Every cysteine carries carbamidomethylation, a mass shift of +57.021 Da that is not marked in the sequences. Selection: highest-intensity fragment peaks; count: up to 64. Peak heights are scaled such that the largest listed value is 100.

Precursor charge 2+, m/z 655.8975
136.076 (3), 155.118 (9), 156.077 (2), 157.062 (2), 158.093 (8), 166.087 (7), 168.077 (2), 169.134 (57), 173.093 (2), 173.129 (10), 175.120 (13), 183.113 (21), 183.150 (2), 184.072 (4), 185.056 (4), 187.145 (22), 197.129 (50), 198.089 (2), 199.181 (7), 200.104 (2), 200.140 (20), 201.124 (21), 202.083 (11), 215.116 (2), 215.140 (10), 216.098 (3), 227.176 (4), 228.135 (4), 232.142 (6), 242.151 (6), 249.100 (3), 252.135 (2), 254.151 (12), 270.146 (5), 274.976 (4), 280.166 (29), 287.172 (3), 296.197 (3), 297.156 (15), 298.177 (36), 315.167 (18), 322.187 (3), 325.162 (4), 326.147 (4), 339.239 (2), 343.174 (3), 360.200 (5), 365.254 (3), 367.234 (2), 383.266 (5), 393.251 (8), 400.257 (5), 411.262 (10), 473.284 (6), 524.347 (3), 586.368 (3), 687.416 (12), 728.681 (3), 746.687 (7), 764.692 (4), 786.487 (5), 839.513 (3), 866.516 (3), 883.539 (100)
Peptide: LSNIPVTIIQGR - very high, 99%
Modified residues: none
Molecular formula: C58H103N17O17
Calculated mass: 1309.7718 Da
Precursor error: +6.6 ppm
Matched intensity: 51%
Backbone bonds with an ion: 10 of 11
Neutral mass: 1309.780 Da
Order taken from the database: L1-S2
Identified fragments: 158.093 [y1-NH3+], 173.129 [a2+], 175.120 [y1+], 183.113 [b2-H2O+], 201.124 [b2+], 215.116 [y2-NH3+], 232.142 [y2+], 280.166 [internal PVT-H2O], 287.172 [a3+], 297.156 [b3-H2O+], 298.177 [internal PVT], 315.167 [b3+], 343.174 [y3-NH3+], 360.200 [y3+], 411.262 [internal IPVT], 473.284 [y4+], 524.347 [internal PVTII], 586.368 [y5+], 687.416 [y6+], 786.487 [y7+], 866.516 [y8-NH3+], 883.539 [y8+]

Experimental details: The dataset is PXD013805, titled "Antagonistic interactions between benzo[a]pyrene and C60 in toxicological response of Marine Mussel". In terms of species, the sample is from Mytilus galloprovincialis. Marine mussels were exposed for 3 days to benzo[a]pyrene, fullerene (nC60) or mixtures of benzo[a]pyrene with 1 mg/L nC60, against a DMSO vehicle control, to study the interaction of the two contaminants. Label-free shotgun proteomics of digestive gland tissue (3 pooled mussels per replicate) was used alongside DNA damage biomarkers and chemical uptake measurements. Recorded for this sample: material: digestive gland. Protease used: trypsin. Data were collected on LTQ Orbitrap Velos.